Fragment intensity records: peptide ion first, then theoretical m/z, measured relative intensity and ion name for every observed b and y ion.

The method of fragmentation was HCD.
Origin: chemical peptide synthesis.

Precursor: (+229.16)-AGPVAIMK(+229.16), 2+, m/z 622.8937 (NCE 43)
301.207 100 "b1+"
625.387 87 "b5+"
358.229 78 "b2+"
507.316 75 "y2+"
376.276 74 "y1+"
554.350 59 "b4+"
620.400 36 "y3+"
691.437 36 "y4+"
738.471 28 "b6+"
944.580 18 "y7+"
887.559 16 "y6+"
455.282 13 "b3+"
869.512 9 "b7+"
790.506 5 "y5+"

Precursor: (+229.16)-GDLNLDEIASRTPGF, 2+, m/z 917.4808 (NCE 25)
857.457 100 "b6+"
402.219 83 "b2+"
977.505 71 "y9+"
757.904 60 "b12++"
707.380 46 "b11++"
320.160 39 "y3+"
986.499 25 "b7+"
735.378 20 "y7+"
848.462 20 "y8+"
834.941 16 "b14++"
629.346 15 "b4+"
1432.743 15 "y13+"
515.303 13 "b3+"
1099.583 13 "b8+"
664.341 12 "y6+"
742.430 12 "b5+"
421.208 11 "y4+"
1092.532 8 "y10+"
1170.620 8 "b9+"
287.192 7 "b1+"
577.309 6 "y5+"
1205.616 6 "y11+"
1319.659 6 "y12+"
806.431 4 "b13++"

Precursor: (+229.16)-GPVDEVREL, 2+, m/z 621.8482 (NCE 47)
598.340 100 "b4+"
727.382 48 "b5+"
516.314 38 "y4+"
287.192 34 "b1+"
645.357 30 "y5+"
483.313 24 "b3+"
417.246 9 "y3+"
826.451 8 "b6+"
132.102 6 "y1+"
384.244 5 "b2+"
760.384 5 "y6+"
956.505 5 "y8+"
491.780 3 "b7++"
859.452 3 "y7+"
261.145 2 "y2+"

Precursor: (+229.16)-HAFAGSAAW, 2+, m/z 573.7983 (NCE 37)
205.097 100 "y1+"
438.266 93 "b2+"
585.335 82 "b3+"
871.462 79 "b7+"
800.425 66 "b6+"
656.372 55 "b4+"
713.393 55 "b5+"
367.229 45 "b1+"
357.200 43 "b5++"
276.134 41 "y2+"
328.690 41 "b4++"
400.716 27 "b6++"
942.500 27 "b8+"

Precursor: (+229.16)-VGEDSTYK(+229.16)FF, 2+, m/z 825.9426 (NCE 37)
630.330 100 "b4+"
669.869 64 "b8++"
1021.556 57 "y6+"
1322.647 47 "y9+"
670.413 40 "y3+"
329.239 39 "b1+"
818.409 32 "b6+"
981.473 26 "b7+"
833.476 24 "y4+"
515.303 23 "b3+"
743.403 18 "b9++"
717.362 16 "b5+"
1136.583 16 "y7+"
386.260 15 "b2+"
934.524 15 "y5+"
1265.625 5 "y8+"